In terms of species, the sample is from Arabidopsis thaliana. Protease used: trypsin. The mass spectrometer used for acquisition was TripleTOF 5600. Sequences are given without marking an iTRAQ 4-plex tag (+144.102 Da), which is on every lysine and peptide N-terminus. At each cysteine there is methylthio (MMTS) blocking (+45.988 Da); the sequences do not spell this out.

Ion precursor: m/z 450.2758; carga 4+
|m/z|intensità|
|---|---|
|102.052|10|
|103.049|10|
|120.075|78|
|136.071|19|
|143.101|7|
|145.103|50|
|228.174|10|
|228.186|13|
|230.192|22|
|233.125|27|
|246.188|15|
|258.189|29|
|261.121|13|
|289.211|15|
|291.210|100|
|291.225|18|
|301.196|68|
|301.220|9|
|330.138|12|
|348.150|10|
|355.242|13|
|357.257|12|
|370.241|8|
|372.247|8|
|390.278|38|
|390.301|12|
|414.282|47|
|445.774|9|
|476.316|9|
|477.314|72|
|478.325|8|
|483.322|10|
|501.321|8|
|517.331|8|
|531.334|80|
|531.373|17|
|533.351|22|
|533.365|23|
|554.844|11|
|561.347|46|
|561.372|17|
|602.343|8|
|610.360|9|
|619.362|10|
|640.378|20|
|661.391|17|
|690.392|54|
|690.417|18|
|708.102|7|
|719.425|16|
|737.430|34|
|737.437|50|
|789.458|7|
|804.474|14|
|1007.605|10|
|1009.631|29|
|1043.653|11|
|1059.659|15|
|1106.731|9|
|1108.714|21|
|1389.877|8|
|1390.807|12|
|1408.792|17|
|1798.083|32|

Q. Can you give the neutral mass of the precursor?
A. Multiplying (m/z − 1.00728) by 4 gives a neutral mass of 1797.074 Da.

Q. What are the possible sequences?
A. IVGFEVKPYSVK
Confidence: confident

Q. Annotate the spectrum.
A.
291.210  y_1
390.278  y_2
477.314  y_3
640.378  y_4
737.430  y_5
1009.631  y_6
1108.714  y_7
554.844  y_7++
370.241  y_7+++
619.362  y_8++
258.189  b_1
357.257  b_2
414.282  b_3
561.347  b_4
690.392  b_5
789.458  b_6
531.334  b_7++
661.391  b_9++
1408.792  b_10
719.425  y_5-H2O
610.360  y_8-H2O++
1043.653  b_7-H2O
1390.807  b_10-H2O
533.351  a_4
445.774  parent-H2O++++
1798.083  parent
261.121  PY internal